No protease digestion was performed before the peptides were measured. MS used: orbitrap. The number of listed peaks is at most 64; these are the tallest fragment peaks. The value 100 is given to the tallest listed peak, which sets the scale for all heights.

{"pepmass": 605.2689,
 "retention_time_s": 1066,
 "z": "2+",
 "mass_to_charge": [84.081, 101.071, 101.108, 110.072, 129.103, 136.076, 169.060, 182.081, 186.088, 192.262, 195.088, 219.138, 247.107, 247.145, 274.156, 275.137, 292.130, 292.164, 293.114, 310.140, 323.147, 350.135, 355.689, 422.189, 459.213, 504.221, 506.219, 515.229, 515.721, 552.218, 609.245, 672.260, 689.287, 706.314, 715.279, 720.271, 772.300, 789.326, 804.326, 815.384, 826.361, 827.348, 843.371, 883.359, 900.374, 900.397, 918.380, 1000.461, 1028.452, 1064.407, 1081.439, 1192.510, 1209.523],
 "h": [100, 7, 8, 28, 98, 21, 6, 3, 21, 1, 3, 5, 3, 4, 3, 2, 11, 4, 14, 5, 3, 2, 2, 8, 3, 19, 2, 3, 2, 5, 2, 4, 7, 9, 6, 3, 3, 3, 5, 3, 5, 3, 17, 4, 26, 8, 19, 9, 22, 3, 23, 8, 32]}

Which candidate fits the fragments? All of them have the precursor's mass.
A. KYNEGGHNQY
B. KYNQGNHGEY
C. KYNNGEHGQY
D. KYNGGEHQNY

C, namely KYNNGEHGQY. Matches (b and y ions) = 8 for A, 6 for B, 12 for C and 6 for D.

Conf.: confident, 99%
Annotated peaks:
mz,ion
182.081,y1 +Y
310.140,y2 +Q
504.221,y4 +HG
804.326,y7 +NGE
918.380,y8 +N
1081.439,y9 +Y
292.164,b2 +KY
706.314,b6
843.371,b7 +H
422.189,b7(2+)
900.397,b8 +G
1028.452,b9 +Q
292.130,y2-18
293.114,y2-17
350.135,y3-17
1064.407,y9-17
274.156,b2-18
275.137,b2-17
689.287,b6-17
826.361,b7-17
883.359,b8-17
506.219,b9-17(2+)
101.108,a1
815.384,a7
1000.461,a9
1209.523,precursor
186.088,int(GQ)
195.088,int(HG)
323.147,int(HGQ)
84.081,Imm-K-17
101.071,Imm-Q
110.072,Imm-H
136.076,Imm-Y